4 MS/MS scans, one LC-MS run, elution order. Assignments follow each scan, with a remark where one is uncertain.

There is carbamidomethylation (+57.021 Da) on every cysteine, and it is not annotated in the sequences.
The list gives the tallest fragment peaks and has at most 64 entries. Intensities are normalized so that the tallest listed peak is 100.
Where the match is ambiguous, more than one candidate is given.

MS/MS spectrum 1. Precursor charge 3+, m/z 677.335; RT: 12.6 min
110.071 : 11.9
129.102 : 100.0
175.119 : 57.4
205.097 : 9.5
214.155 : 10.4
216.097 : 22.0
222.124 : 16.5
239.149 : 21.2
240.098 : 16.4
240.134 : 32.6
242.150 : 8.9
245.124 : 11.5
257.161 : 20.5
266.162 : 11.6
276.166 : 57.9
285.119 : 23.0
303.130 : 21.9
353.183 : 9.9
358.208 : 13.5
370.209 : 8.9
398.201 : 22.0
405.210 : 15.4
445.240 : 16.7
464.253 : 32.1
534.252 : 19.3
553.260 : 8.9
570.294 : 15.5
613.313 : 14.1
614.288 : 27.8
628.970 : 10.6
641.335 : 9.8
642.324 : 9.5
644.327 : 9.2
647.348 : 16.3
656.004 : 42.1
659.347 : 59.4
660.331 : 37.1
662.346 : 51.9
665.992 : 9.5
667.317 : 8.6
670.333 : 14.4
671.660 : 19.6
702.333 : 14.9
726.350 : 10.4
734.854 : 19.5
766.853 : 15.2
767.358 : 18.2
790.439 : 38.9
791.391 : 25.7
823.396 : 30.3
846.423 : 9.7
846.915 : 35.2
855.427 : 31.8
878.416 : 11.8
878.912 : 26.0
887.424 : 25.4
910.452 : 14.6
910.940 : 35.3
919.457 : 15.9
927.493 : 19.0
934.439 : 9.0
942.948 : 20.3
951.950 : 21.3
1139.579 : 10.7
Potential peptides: {"KQQLEAEM[+15.9949]EHKKEETR": "confident, 99%"}
Calculated mass: 2028.9899 Da; Protein: Calmodulin-regulated spectrin-associated protein 2 (CAMSAP2, Q08AD1)
Assignments:
110.071 : 11.9 H immonium
129.102 : 100.0 n/a
175.119 : 57.4 y(1)
205.097 : 9.5 n/a
214.155 : 10.4 int(QL-CO)
216.097 : 22.0 n/a
222.124 : 16.5 n/a
239.149 : 21.2 b(2)-H2O
240.098 : 16.4 n/a
240.134 : 32.6 b(2)-NH3
242.150 : 8.9 int(QL)
245.124 : 11.5 n/a
257.161 : 20.5 b(2)
266.162 : 11.6 int(HK)
276.166 : 57.9 y(2)
285.119 : 23.0 n/a
303.130 : 21.9 n/a
353.183 : 9.9 n/a
358.208 : 13.5 n/a
370.209 : 8.9 int(QQL)
398.201 : 22.0 n/a
405.210 : 15.4 y(3)
445.240 : 16.7 n/a
464.253 : 32.1 y(7)++
534.252 : 19.3 y(4)
553.260 : 8.9 n/a
570.294 : 15.5 n/a
613.313 : 14.1 n/a
614.288 : 27.8 n/a
628.970 : 10.6 n/a
641.335 : 9.8 n/a
642.324 : 9.5 n/a
644.327 : 9.2 n/a
647.348 : 16.3 n/a
656.004 : 42.1 precursor-CH4SO+++
659.347 : 59.4 n/a
660.331 : 37.1 n/a
662.346 : 51.9 y(5)
665.992 : 9.5 n/a
667.317 : 8.6 n/a
670.333 : 14.4 y(11)-CH4SO++
671.660 : 19.6 precursor-NH3+++
702.333 : 14.9 y(11)++
726.350 : 10.4 n/a
734.854 : 19.5 y(12)-CH4SO++
766.853 : 15.2 y(12)++
767.358 : 18.2 y(12)++ 13C
790.439 : 38.9 y(6)
791.391 : 25.7 y(13)-CH4SO++
823.396 : 30.3 y(13)++
846.423 : 9.7 n/a
846.915 : 35.2 n/a
855.427 : 31.8 y(14)-CH4SO++
878.416 : 11.8 y(14)-H2O++
878.912 : 26.0 y(14)-NH3++
887.424 : 25.4 y(14)++
910.452 : 14.6 n/a
910.940 : 35.3 n/a
919.457 : 15.9 n/a
927.493 : 19.0 y(7)
934.439 : 9.0 n/a
942.948 : 20.3 y(15)-NH3++
951.950 : 21.3 n/a
1139.579 : 10.7 y(9)-CH4SO

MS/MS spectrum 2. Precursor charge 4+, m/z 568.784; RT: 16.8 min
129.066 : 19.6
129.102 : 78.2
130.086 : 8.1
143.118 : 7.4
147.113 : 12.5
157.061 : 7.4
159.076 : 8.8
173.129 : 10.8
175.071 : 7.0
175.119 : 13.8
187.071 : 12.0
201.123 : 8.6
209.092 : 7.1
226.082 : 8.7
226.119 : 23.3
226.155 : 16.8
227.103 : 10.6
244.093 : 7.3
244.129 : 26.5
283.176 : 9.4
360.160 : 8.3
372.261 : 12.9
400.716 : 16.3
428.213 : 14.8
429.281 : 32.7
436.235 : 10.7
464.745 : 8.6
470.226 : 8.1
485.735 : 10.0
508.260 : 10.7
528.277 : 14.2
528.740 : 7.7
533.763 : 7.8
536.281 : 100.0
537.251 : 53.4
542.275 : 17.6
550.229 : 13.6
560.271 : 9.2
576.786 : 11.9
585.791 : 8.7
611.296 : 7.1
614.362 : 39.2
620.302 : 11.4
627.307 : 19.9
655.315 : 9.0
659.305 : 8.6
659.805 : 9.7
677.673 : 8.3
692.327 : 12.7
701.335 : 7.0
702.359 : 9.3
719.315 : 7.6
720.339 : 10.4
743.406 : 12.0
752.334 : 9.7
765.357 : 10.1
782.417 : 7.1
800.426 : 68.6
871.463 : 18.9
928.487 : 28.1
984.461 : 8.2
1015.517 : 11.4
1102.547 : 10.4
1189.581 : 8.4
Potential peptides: {"KDPSKN[+0.9840]QGGGLSSSGAGEGQGPKK": "tentative, 55%", "KDPSKNQ[+0.9840]GGGLSSSGAGEGQGPKK": "tentative, 40%"}
Protein: Bifunctional glutamate/proline--tRNA ligase (EPRS1, P07814)
Assignments, taking the likeliest candidate:
129.066 : 19.6 int(GA)
129.102 : 78.2 y(1)-H2O
130.086 : 8.1 y(1)-NH3
143.118 : 7.4 n/a
147.113 : 12.5 y(1)
157.061 : 7.4 int(SS-H2O)
159.076 : 8.8 int(GE-CO)
173.129 : 10.8 int(LS-CO)
175.071 : 7.0 int(SS)
175.119 : 13.8 n/a
187.071 : 12.0 int(GE)
201.123 : 8.6 int(LS)
209.092 : 7.1 n/a
226.082 : 8.7 n/a
226.119 : 23.3 b(2)-H2O
226.155 : 16.8 int(PK)
227.103 : 10.6 b(2)-NH3
244.093 : 7.3 int(N[+0.9840]Q)
244.129 : 26.5 b(2)
283.176 : 9.4 int(GPK)
360.160 : 8.3 n/a
372.261 : 12.9 y(3)
400.716 : 16.3 y(8)++
428.213 : 14.8 b(4)
429.281 : 32.7 y(4)
436.235 : 10.7 y(9)++
464.745 : 8.6 y(10)++
470.226 : 8.1 n/a
485.735 : 10.0 b(10)++
508.260 : 10.7 y(11)++
528.277 : 14.2 n/a
528.740 : 7.7 n/a
533.763 : 7.8 b(11)-NH3++
536.281 : 100.0 n/a
537.251 : 53.4 n/a
542.275 : 17.6 b(11)++
550.229 : 13.6 n/a
560.271 : 9.2 n/a
576.786 : 11.9 b(12)-H2O++
585.791 : 8.7 b(12)++
611.296 : 7.1 n/a
614.362 : 39.2 y(6)
620.302 : 11.4 b(13)-H2O++
627.307 : 19.9 n/a
655.315 : 9.0 n/a
659.305 : 8.6 n/a
659.805 : 9.7 n/a
677.673 : 8.3 n/a
692.327 : 12.7 b(15)-H2O++
701.335 : 7.0 b(15)++
702.359 : 9.3 n/a
719.315 : 7.6 n/a
720.339 : 10.4 n/a
743.406 : 12.0 y(7)
752.334 : 9.7 n/a
765.357 : 10.1 b(17)++
782.417 : 7.1 y(8)-H2O
800.426 : 68.6 y(8)
871.463 : 18.9 y(9)
928.487 : 28.1 y(10)
984.461 : 8.2 n/a
1015.517 : 11.4 y(11)
1102.547 : 10.4 y(12)
1189.581 : 8.4 y(13)

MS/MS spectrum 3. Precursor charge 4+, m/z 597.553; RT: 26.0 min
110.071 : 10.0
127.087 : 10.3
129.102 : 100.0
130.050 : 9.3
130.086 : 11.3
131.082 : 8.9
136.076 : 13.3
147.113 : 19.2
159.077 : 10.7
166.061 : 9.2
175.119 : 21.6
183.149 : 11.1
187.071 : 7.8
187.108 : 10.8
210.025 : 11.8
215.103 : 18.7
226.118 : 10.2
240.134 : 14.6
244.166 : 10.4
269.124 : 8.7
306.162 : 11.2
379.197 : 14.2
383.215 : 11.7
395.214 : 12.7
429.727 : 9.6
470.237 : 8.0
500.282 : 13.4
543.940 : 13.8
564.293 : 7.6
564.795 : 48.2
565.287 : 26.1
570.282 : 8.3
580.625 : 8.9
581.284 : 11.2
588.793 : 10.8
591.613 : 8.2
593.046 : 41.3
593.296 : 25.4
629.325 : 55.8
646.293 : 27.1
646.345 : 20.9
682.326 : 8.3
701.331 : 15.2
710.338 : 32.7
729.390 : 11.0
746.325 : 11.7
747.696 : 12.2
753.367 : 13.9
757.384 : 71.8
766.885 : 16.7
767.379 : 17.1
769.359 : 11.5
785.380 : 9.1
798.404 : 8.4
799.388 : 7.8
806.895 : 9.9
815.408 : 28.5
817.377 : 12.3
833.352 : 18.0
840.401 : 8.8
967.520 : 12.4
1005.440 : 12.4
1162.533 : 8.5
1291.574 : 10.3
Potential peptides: {"ERITEQPLKEEEDEDRKNK selected as M+1": "fairly confident, 90%"}
Calculated mass: 2385.1772 Da; Protein: Ermin (ERMN, Q8TAM6)
Assignments:
110.071 : 10.0 n/a
127.087 : 10.3 n/a
129.102 : 100.0 y(1)-H2O
130.050 : 9.3 n/a
130.086 : 11.3 y(1)-NH3
131.082 : 8.9 y(2)++
136.076 : 13.3 n/a
147.113 : 19.2 y(1)
159.077 : 10.7 n/a
166.061 : 9.2 n/a
175.119 : 21.6 n/a
183.149 : 11.1 n/a
187.071 : 7.8 n/a
187.108 : 10.8 n/a
210.025 : 11.8 n/a
215.103 : 18.7 n/a
226.118 : 10.2 int(QP)
240.134 : 14.6 n/a
244.166 : 10.4 n/a
269.124 : 8.7 b(2)-NH3
306.162 : 11.2 b(5)-H2O++
379.197 : 14.2 b(6)++
383.215 : 11.7 n/a
395.214 : 12.7 y(6)++
429.727 : 9.6 n/a
470.237 : 8.0 n/a
500.282 : 13.4 b(4)
543.940 : 13.8 y(13)+++
564.293 : 7.6 n/a
564.795 : 48.2 n/a
565.287 : 26.1 n/a
570.282 : 8.3 n/a
580.625 : 8.9 n/a
581.284 : 11.2 n/a
588.793 : 10.8 n/a
591.613 : 8.2 n/a
593.046 : 41.3 precursor-NH3++++
593.296 : 25.4 precursor-NH3++++ 13C
629.325 : 55.8 b(5)
646.293 : 27.1 y(10)++
646.345 : 20.9 n/a
682.326 : 8.3 n/a
701.331 : 15.2 y(11)-H2O++
710.338 : 32.7 y(11)++
729.390 : 11.0 a(6)
746.325 : 11.7 n/a
747.696 : 12.2 n/a
753.367 : 13.9 n/a
757.384 : 71.8 b(6)
766.885 : 16.7 y(12)++
767.379 : 17.1 n/a
769.359 : 11.5 n/a
785.380 : 9.1 n/a
798.404 : 8.4 n/a
799.388 : 7.8 b(13)++
806.895 : 9.9 y(13)-NH3++
815.408 : 28.5 y(13)++
817.377 : 12.3 n/a
833.352 : 18.0 n/a
840.401 : 8.8 n/a
967.520 : 12.4 b(8)
1005.440 : 12.4 n/a
1162.533 : 8.5 y(9)
1291.574 : 10.3 y(10)

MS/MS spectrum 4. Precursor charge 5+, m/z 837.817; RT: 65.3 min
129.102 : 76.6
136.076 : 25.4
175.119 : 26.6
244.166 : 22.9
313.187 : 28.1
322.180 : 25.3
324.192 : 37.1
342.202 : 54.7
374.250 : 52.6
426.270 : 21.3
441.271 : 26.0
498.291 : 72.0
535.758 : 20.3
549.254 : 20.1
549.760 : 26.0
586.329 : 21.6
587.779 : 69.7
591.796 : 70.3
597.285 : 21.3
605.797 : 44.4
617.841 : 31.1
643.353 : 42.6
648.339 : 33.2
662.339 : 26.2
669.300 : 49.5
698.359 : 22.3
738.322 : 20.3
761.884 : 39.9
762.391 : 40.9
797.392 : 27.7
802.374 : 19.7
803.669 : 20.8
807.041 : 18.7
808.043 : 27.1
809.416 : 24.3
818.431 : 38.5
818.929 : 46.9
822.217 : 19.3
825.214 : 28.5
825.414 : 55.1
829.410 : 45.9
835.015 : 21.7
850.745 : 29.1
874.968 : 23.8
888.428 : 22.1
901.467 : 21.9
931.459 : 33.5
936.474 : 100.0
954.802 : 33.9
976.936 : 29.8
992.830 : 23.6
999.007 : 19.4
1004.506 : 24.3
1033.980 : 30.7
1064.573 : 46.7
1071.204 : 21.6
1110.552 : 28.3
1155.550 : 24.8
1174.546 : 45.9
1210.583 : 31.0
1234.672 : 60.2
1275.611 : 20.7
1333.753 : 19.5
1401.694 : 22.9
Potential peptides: {"YRGEYKDNALLAQLIQDKLDAYKADDPTM[+15.9949]GEGPDKAR": "fairly confident, 90%"}
Calculated mass: 4184.0484 Da; Protein: Syntaxin-binding protein 1 (STXBP1, P61764)
Assignments:
129.102 : 76.6 n/a
136.076 : 25.4 Y immonium
175.119 : 26.6 y(1)
244.166 : 22.9 n/a
313.187 : 28.1 int(LAQ)
322.180 : 25.3 y(6)++
324.192 : 37.1 n/a
342.202 : 54.7 n/a
374.250 : 52.6 y(3)
426.270 : 21.3 int(LLAQ)
441.271 : 26.0 n/a
498.291 : 72.0 n/a
535.758 : 20.3 n/a
549.254 : 20.1 b(9)++
549.760 : 26.0 b(9)++ 13C
586.329 : 21.6 y(5)
587.779 : 69.7 y(11)++
591.796 : 70.3 n/a
597.285 : 21.3 b(10)-NH3++
605.797 : 44.4 b(10)++
617.841 : 31.1 n/a
643.353 : 42.6 y(6)
648.339 : 33.2 n/a
662.339 : 26.2 b(11)++
669.300 : 49.5 b(5)
698.359 : 22.3 n/a
738.322 : 20.3 y(14)++
761.884 : 39.9 b(13)++
762.391 : 40.9 b(13)++ 13C
797.392 : 27.7 b(6)
802.374 : 19.7 y(15)++
803.669 : 20.8 n/a
807.041 : 18.7 n/a
808.043 : 27.1 n/a
809.416 : 24.3 b(14)-H2O++
818.431 : 38.5 b(14)++
818.929 : 46.9 b(14)++ 13C
822.217 : 19.3 n/a
825.214 : 28.5 n/a
825.414 : 55.1 n/a
829.410 : 45.9 y(8)
835.015 : 21.7 n/a
850.745 : 29.1 y(23)+++
874.968 : 23.8 b(15)++
888.428 : 22.1 y(24)+++
901.467 : 21.9 n/a
931.459 : 33.5 n/a
936.474 : 100.0 n/a
954.802 : 33.9 y(26)+++
976.936 : 29.8 y(18)++
992.830 : 23.6 n/a
999.007 : 19.4 n/a
1004.506 : 24.3 b(26)+++
1033.980 : 30.7 n/a
1064.573 : 46.7 n/a
1071.204 : 21.6 n/a
1110.552 : 28.3 y(11)-CH4SO
1155.550 : 24.8 n/a
1174.546 : 45.9 y(11)
1210.583 : 31.0 b(10)
1234.672 : 60.2 n/a
1275.611 : 20.7 y(23)++
1333.753 : 19.5 n/a
1401.694 : 22.9 n/a

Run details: The material is from Homo sapiens. Recorded for this sample: clinical group: histologically normal; time: adult; material: frontal cortex; extract: basic reversed-phase peptide fractionation; method: basic reversed-phase fractionation, LTQ Orbitrap Elite; fraction: 03. Enzyme used for proteolysis: trypsin. Precursors were fragmented using HCD.